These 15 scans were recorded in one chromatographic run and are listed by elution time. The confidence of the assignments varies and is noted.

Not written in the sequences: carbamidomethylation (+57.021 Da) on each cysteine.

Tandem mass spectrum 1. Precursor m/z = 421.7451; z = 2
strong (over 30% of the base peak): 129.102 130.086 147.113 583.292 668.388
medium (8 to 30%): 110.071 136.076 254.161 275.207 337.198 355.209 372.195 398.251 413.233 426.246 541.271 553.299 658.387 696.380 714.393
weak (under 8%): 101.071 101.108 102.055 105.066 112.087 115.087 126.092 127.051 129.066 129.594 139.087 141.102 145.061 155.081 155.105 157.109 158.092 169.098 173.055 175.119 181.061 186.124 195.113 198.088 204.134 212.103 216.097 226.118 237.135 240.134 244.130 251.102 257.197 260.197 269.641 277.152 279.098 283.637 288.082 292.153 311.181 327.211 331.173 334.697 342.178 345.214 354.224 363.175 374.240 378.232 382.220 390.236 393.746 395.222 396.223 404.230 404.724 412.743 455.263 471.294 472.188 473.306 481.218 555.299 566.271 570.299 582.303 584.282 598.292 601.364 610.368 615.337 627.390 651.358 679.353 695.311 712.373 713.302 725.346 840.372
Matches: no reliable match
Observed mass: 841.476 Da

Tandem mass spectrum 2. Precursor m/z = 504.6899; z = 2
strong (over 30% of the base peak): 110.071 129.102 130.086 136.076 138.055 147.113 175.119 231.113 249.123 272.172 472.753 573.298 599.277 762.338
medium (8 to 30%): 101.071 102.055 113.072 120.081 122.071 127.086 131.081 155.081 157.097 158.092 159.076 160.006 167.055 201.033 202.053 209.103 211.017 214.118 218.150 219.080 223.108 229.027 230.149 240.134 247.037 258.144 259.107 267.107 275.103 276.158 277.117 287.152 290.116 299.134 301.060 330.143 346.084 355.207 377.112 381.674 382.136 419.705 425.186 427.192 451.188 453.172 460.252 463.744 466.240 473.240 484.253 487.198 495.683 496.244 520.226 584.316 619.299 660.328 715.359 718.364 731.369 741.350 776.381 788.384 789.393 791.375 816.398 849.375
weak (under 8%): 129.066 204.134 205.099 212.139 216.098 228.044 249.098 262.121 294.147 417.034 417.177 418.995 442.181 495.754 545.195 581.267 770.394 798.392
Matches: unassigned
Observed mass: 1007.365 Da

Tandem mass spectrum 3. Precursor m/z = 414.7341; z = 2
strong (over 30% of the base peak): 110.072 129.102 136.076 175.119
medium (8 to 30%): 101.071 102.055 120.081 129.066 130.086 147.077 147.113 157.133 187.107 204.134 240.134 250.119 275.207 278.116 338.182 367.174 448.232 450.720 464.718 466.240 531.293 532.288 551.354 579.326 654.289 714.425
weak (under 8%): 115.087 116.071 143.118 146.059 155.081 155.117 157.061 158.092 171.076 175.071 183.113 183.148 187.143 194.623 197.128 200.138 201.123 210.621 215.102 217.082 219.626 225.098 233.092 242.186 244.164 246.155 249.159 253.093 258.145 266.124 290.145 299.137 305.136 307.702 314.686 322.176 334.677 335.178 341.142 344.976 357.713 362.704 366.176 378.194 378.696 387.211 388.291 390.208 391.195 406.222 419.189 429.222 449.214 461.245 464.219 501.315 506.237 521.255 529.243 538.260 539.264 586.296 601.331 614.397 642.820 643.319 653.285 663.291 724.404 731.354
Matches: no peptide assigned
Observed mass: 827.454 Da

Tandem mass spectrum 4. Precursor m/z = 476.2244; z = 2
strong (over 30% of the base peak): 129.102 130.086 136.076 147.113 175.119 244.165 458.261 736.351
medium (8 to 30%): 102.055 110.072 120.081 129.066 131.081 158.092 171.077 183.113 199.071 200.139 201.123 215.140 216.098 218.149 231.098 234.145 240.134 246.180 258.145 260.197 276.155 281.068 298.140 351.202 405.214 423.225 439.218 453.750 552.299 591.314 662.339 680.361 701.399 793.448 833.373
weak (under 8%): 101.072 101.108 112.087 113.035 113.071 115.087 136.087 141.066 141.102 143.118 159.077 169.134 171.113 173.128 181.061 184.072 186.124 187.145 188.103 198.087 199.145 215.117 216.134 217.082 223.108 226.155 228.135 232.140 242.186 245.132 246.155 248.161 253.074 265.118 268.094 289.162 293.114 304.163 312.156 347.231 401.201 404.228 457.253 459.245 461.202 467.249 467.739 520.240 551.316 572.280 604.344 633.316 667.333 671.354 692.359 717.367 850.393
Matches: no peptide assigned
Observed mass: 950.434 Da

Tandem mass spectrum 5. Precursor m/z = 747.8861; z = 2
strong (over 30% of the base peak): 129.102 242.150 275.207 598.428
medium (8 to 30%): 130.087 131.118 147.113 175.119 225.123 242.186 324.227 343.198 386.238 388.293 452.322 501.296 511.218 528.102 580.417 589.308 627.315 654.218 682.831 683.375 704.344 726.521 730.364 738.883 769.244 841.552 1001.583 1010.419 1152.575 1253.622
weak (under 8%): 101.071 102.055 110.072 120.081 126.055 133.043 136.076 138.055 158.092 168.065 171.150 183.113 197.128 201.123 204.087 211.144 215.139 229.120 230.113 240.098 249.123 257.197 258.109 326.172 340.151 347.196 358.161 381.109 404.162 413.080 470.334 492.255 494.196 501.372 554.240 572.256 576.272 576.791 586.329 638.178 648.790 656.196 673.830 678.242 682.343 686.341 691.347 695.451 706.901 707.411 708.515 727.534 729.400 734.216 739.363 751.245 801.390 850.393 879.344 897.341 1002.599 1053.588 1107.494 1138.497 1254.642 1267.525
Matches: no peptide assigned
Observed mass: 1493.758 Da

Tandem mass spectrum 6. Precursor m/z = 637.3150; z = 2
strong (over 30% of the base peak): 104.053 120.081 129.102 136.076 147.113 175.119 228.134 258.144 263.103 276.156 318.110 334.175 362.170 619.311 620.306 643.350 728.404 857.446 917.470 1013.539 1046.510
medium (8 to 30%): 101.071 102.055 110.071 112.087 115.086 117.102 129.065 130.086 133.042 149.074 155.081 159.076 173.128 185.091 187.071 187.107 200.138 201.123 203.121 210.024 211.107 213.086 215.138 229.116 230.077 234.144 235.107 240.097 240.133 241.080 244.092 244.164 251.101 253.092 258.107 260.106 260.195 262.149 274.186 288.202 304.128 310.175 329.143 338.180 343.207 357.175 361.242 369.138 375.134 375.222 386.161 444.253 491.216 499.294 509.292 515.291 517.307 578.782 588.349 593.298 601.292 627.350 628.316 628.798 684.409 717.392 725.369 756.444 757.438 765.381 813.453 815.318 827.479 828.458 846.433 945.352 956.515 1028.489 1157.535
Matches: unidentified
Observed mass: 1272.615 Da

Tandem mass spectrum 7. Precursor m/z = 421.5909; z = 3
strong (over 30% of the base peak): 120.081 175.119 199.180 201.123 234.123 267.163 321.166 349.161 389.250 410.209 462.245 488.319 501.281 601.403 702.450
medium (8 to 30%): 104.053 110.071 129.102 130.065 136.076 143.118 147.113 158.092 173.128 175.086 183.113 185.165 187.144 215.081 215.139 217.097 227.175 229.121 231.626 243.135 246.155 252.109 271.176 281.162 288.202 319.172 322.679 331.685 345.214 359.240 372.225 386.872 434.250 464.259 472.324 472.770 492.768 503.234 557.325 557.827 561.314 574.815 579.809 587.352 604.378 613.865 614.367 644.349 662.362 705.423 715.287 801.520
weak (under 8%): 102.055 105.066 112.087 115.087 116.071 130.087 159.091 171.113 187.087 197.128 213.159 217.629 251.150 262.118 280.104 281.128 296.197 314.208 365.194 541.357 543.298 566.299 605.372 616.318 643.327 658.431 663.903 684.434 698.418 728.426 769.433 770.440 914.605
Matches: none found
Observed mass: 1261.751 Da

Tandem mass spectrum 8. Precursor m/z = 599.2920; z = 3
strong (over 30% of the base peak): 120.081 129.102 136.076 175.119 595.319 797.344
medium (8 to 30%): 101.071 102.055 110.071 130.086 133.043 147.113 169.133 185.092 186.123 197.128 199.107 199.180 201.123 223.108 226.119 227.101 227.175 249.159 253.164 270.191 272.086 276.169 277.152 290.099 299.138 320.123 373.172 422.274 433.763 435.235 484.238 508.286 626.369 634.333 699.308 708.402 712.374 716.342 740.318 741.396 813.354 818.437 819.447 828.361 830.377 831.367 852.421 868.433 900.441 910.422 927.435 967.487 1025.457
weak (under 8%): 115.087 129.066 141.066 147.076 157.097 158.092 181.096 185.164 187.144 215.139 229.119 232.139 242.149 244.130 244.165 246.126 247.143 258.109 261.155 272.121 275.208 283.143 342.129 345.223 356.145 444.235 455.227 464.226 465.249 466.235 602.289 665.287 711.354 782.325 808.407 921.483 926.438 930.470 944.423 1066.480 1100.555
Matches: not identified
Observed mass: 1794.854 Da

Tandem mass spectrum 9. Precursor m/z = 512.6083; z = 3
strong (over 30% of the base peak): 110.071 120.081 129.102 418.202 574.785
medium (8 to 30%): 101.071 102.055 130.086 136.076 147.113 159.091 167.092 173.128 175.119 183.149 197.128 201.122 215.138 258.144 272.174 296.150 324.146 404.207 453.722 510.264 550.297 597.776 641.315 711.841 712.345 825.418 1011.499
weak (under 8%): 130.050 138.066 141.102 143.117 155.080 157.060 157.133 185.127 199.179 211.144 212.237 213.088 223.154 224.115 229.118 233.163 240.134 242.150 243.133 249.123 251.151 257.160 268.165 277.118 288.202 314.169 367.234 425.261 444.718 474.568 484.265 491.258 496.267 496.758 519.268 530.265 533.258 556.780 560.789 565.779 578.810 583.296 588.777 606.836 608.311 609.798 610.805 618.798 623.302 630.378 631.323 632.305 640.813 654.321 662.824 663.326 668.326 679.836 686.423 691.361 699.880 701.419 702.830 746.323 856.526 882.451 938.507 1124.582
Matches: unassigned
Observed mass: 1534.803 Da

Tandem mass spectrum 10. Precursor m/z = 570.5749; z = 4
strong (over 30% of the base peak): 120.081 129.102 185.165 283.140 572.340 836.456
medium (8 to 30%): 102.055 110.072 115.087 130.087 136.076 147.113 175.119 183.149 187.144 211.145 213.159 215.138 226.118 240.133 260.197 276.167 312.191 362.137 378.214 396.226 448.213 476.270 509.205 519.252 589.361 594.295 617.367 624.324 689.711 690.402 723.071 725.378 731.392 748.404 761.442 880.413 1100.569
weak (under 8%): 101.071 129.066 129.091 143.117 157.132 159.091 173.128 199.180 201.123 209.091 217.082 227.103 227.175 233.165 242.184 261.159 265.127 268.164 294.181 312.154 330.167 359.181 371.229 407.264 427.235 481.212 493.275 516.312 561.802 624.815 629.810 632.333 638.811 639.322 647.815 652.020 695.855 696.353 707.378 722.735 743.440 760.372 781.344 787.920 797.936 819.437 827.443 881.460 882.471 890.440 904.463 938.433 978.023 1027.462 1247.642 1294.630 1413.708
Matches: no peptide assigned
Observed mass: 2278.270 Da

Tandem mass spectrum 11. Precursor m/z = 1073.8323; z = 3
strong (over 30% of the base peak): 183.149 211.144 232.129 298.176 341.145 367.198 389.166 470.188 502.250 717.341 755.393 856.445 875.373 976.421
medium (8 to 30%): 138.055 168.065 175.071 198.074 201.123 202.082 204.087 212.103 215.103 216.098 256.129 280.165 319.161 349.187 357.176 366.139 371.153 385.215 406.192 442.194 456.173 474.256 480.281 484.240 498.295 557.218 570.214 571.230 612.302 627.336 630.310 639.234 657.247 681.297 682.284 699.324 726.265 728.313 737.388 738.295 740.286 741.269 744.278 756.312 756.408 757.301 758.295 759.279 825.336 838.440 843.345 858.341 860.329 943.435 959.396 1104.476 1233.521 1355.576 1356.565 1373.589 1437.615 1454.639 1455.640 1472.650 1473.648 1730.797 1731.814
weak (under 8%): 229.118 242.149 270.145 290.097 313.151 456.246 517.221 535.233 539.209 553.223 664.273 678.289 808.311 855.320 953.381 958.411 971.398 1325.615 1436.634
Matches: no peptide assigned
Observed mass: 3218.475 Da

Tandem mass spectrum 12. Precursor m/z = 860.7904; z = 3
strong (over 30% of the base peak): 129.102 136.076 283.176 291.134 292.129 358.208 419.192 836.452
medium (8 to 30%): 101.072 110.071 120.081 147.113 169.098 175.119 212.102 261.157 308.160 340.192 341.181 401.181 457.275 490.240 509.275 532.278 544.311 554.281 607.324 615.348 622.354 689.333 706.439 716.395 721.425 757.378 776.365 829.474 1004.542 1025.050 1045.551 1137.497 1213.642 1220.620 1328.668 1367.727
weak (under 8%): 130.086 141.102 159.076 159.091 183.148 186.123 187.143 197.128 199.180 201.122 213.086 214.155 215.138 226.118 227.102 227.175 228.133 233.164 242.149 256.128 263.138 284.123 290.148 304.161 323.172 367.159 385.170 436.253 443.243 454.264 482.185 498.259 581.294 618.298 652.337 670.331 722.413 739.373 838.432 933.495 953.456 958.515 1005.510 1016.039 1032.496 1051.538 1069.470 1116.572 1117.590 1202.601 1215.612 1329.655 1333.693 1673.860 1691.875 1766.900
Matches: no reliable match
Observed mass: 2579.349 Da

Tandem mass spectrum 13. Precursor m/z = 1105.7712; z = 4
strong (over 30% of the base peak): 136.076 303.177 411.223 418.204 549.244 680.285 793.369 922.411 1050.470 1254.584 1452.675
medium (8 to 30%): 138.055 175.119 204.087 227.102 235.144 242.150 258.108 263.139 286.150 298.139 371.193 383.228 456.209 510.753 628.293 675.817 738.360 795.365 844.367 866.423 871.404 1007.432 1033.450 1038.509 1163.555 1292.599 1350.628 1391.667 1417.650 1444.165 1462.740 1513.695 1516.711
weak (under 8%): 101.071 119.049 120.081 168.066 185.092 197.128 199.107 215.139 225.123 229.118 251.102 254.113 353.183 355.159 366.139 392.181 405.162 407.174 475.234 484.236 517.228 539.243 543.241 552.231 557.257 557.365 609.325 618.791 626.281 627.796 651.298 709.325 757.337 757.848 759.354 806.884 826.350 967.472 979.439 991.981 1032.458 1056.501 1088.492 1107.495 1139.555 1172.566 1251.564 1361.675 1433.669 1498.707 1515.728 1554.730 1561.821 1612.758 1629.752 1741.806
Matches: none found
Observed mass: 4419.056 Da

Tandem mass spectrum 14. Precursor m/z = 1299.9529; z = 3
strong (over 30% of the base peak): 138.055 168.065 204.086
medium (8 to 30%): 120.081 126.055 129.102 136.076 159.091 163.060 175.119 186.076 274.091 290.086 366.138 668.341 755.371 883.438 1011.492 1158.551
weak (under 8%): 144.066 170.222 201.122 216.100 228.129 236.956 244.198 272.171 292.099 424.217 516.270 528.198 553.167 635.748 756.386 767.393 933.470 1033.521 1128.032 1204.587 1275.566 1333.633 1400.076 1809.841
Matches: not identified
Observed mass: 3896.837 Da

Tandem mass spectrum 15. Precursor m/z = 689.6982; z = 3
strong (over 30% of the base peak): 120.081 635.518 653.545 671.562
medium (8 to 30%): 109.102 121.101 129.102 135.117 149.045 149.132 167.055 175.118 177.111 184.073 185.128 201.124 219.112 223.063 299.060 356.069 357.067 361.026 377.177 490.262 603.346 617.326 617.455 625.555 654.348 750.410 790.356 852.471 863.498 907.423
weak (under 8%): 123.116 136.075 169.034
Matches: unassigned
Observed mass: 2066.073 Da

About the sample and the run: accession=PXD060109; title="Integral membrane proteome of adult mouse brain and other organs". The sample originates from Mus musculus. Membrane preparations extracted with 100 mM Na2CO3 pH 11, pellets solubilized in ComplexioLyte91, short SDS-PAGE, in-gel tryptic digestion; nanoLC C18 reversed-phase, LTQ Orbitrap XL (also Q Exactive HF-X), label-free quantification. Sample details: genotype: wild type; material: lung; extract: integral membrane fraction (carbonate-extracted); time: adult. Proteins were proteolysed with trypsin.